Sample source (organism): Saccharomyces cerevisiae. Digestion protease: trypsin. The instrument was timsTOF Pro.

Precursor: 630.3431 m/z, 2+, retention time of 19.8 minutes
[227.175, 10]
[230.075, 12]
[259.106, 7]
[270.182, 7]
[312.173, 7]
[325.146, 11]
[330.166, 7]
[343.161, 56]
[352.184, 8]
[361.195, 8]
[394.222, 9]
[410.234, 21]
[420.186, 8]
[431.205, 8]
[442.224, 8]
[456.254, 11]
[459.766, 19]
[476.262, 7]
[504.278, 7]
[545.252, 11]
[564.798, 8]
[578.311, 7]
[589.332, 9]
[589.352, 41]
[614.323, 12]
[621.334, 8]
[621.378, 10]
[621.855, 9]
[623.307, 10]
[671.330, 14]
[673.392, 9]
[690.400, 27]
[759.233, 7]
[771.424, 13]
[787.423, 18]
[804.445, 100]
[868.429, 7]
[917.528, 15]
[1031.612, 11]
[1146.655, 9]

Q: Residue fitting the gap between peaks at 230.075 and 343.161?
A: The two peaks differ by 113.086; this matches leucine or isoleucine (L/I), residue mass 113.084.

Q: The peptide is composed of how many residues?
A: Its length is 11 residues.

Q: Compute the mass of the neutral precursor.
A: By the relation M = (m/z − 1.00728) × 2, M is 1258.672 Da.

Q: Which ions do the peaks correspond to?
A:
| m/z | ion |
|---|---|
| 804.445 | y7 |
| 343.161 | b3 |
| 589.352 | y5 |
| 690.400 | y6 |
| 787.423 | y7-NH3 |
| 917.528 | y8 |
| 671.330 | b6 |
| 230.075 | b2 |
| 456.254 | b4 |
| 325.146 | b3-H2O |
| 227.175 | LI internal |
| 621.334 | parent-H2O 2+ |
| 476.262 | y4 |
| 330.166 | ITD internal |
| 868.429 | b8-NH3 |

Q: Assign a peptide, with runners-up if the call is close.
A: {"NDLINTITDIK": 0.99}

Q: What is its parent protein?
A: GTPase-activating protein GYP5 (GYP5, Q12344), residues 791 to 801.

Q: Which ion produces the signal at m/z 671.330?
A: For m/z 671.330, the assignment is b6: the first 6 residues (NDLINT), charge 1+.

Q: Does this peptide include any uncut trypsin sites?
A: None.